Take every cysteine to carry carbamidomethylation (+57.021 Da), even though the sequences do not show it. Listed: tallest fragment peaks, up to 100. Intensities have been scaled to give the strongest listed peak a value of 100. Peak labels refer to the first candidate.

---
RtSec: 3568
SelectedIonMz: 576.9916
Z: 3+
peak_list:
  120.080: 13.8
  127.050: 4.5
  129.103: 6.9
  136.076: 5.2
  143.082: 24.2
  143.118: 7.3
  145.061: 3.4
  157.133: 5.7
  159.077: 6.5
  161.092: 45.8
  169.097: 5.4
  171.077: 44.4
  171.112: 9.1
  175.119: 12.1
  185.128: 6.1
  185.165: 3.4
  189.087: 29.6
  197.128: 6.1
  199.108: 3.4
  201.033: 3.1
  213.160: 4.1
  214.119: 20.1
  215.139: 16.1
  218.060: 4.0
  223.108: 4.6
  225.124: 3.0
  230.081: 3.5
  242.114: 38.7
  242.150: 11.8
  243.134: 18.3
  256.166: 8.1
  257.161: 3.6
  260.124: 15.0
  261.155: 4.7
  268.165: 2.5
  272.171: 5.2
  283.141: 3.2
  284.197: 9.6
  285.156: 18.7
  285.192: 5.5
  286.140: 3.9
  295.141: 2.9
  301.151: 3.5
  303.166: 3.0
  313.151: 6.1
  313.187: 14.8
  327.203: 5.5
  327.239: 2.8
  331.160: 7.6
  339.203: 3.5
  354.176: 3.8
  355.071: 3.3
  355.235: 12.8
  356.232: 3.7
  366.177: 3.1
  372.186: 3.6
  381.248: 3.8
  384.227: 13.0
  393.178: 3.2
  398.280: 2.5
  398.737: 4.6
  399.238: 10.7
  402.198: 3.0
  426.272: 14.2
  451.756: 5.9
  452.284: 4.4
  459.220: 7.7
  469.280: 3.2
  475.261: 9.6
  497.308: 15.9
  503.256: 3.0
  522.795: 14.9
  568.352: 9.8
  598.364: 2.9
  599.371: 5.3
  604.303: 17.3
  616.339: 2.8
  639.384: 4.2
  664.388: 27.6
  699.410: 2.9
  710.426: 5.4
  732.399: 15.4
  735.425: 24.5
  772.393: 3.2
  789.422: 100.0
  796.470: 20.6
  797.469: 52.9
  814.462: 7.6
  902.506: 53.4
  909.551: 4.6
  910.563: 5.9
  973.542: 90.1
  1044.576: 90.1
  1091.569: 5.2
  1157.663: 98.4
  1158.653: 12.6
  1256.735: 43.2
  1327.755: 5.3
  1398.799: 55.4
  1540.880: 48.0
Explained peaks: y1 (175.119) | y4 (475.261) | y5 (604.303) | y6 (732.399) | y7 (789.422) | y8 (902.506) | y8^2 (451.756) | y9 (973.542) | y10 (1044.576) | y10^2 (522.795) | y11 (1157.663) | y12 (1256.735) | y13^2 (664.388) | y14 (1398.799) | y15^2 (735.425) | y16 (1540.880) | y17^2 (814.462) | b2 (189.087) | b3 (260.124) | b4 (331.160) | b5 (402.198) | y2-NH3 (257.161) | y7-NH3 (772.393) | b2-H2O (171.077) | b3-H2O (242.114) | b4-H2O (313.151) | a2 (161.092) | a4 (303.166) | internal AA (143.082) | internal AV-CO (143.118) | internal LA-CO (157.133) | internal SA (159.077) | internal AV (171.112) | internal LA (185.128) | internal VL-CO (185.165) | internal VL (213.160) | internal AAA (214.119) | internal AAV (242.150) | internal LAA (256.166) | internal NSV-H2O (283.141) | internal AVL (284.197) | internal AAAA (285.156) | internal NSV (301.151) | internal AAAV (313.187) | internal KEN-H2O (354.176) | internal AAVL (355.235) | internal KEN (372.186) | internal KENS (459.220)
Proposed peptide: TSAAAAVLAALGKENSVR (prob. 99%)
Mods: none
Molecular formula: C73H129N23O25
Precursor mass error: -0.0 ppm
Matched intensity: 75%
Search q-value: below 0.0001
Source protein: Coiled-coil domain-containing protein 16 (SMACR_06970, A0A8S8ZLI8)
Position in protein: 359-376
Observed mass: 1727.953 Da
Further peaks fit a co-eluting peptide: ELLPTNVIPR [z=2] - b2 (243.134) | y2 (272.171) | y5 (598.364) | y6 (699.410) | y7 (796.470) | y8 (909.551)

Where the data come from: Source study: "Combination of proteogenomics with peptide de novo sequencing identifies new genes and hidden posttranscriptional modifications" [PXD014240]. Source species: Sordaria macrospora. Sample conditions: strain: R19027 (wild type); genotype: wild type; genome: PRJNA391581; material: mycelium; time: 7 days; medium: BMM liquid medium; method: trypsin digestion, pH 8. Peptides were produced with trypsin as the protease.